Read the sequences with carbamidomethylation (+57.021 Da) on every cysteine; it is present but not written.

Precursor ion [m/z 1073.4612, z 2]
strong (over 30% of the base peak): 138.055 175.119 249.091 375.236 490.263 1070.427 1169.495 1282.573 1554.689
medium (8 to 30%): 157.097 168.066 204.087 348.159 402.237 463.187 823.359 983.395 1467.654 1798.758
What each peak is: y1 (175.119) | b2 (249.091) | b3 (348.159) | y3 (375.236) | b4 (463.187) | y4 (490.263) | y7 (823.359) | y8 (983.395) | y9 (1070.427) | y10 (1169.495) | y11 (1282.573) | y13 (1467.654) | y14 (1554.689) | y16 (1798.758)
Putative IDs:
1. M(+15.99)TVDESGQLVSCSMDDTVR (prob. 99%)
Modified residues: oxidation on M1
Monoisotopic mass: 2144.9024 Da
Error: +2.5 ppm
Backbone bonds with an ion: 13 of 18
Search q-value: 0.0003
From protein: WD repeat-containing protein 1 (WDR1, F6Z8W0)
Location: 371-389
Neutral mass: 2144.908 Da
Order not shown by the fragments: M1-T2, G7-Q8, S13-D15, T17-V18

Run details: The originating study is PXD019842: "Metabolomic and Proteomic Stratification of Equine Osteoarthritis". Source organism: Equus caballus. Experimental condition: material: synovial fluid; extract: ProteoMiner depleted. The peptides come from proteins digested with trypsin. Data acquired on Q Exactive.